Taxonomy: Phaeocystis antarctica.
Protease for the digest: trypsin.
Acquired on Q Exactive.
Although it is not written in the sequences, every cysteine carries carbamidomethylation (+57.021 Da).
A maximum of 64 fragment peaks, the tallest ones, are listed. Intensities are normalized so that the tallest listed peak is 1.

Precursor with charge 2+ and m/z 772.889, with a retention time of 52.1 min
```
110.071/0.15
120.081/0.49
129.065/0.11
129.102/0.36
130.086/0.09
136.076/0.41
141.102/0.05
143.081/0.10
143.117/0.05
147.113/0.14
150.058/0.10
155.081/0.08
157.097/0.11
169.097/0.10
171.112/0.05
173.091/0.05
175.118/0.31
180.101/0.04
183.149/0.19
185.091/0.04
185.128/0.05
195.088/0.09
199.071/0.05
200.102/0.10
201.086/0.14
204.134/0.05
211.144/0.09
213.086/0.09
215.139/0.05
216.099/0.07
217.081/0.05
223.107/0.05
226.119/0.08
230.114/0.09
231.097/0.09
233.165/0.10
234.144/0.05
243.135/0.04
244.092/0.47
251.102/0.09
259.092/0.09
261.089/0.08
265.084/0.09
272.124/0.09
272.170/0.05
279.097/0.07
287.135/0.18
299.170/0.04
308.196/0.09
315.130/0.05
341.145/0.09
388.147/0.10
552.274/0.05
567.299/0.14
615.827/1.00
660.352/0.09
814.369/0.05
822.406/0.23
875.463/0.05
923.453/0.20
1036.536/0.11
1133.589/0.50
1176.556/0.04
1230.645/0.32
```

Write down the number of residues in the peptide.
The peptide is 15 residues long.

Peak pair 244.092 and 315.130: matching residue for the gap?
Subtraction gives 71.038, which matches the residue mass of alanine (A) (71.037).

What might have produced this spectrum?
AGDAPPLTGLAYNER (confidence 99%)

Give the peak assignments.
y11++ 615.827, y10+ 1133.589, b3+ 244.092, immonium Y 136.076, y11+ 1230.645, y1+ 175.118, y7+ 822.406, y8+ 923.453, int. PL-CO 183.149, y2-NH3+ 287.135, y10++ 567.299, y9+ 1036.536, b2+ 129.065, int. AP 169.097, int. GDAP 341.145, int. PL 211.144, int. PPL 308.196, a3+ 216.099, int. AP-CO 141.102, int. LA 185.128, b10-H2O+ 875.463, int. LT 215.139, int. GL 171.112, b4+ 315.130, int. GL-CO 143.117

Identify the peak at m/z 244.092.
m/z 244.092 is due to b3+, that is, the first 3 residues (AGD), charge 1+.

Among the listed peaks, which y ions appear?
y1, y7, y8, y9, y10 and y11.

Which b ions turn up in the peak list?
b2, b3 and b4.